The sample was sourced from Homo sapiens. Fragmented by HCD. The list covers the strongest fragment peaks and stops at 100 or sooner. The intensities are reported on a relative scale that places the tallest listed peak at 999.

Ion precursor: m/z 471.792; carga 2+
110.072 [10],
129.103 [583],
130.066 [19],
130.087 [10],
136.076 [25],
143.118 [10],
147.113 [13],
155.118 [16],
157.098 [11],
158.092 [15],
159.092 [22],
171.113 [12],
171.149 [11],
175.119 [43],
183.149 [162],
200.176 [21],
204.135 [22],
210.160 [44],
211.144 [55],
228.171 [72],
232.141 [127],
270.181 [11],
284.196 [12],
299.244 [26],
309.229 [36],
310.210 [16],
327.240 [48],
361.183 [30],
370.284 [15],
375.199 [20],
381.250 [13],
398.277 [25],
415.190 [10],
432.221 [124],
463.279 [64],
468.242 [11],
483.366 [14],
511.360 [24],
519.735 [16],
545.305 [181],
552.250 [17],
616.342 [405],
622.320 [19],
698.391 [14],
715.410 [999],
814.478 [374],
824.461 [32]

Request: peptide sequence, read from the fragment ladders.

Taking the precursor at m/z 471.792 with its charge of 2+, we get a neutral mass of 941.569 Da.

Beginning at water plus a proton (19.018), read the y ions from the C-terminus:
y1 175.119: +156.101 = R
y2 232.141: +57.022 = G
y3 361.183: +129.042 = E
y4 432.221: +71.038 = A
y5 545.305: +113.084 = L/I
y6 616.342: +71.037 = A
y7 715.410: +99.068 = V
y8 814.478: +99.068 = V
Beyond the last y ion, up to the whole peptide (MH+): 128.10 = K

b ladder from the N-terminus, baseline proton = 1.007:
b2 228.171: +227.164 = a mass that would fit K + V
b3 327.240: +99.069 = V
b4 398.277: +71.037 = A
b5 511.360: +113.083 = L/I

The matched peptide reads KVVALAEGR and has a calculated mass of 941.566 Da. The masses do not tell L from I, so that choice is not read from the ladders.

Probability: 0.99
Matched peaks:
m/z 715.410: y7
m/z 616.342: y6
m/z 814.478: y8
m/z 545.305: y5
m/z 232.141: y2
m/z 432.221: y4
m/z 228.171: b2
m/z 463.279: parent-NH3(2+)
m/z 211.144: b2-NH3
m/z 327.240: b3
m/z 210.160: b2-H2O
m/z 175.119: y1
m/z 309.229: b3-H2O
m/z 361.183: y3
m/z 299.244: a3
m/z 398.277: b4
m/z 511.360: b5
m/z 200.176: a2
m/z 310.210: b3-NH3
m/z 158.092: y1-NH3
m/z 370.284: a4
m/z 483.366: a5
m/z 381.250: b4-NH3
m/z 284.196: int(VAL)
m/z 171.113: int(VA)
m/z 270.181: int(VVA)
m/z 415.190: y4-NH3
m/z 143.118: int(VA-CO)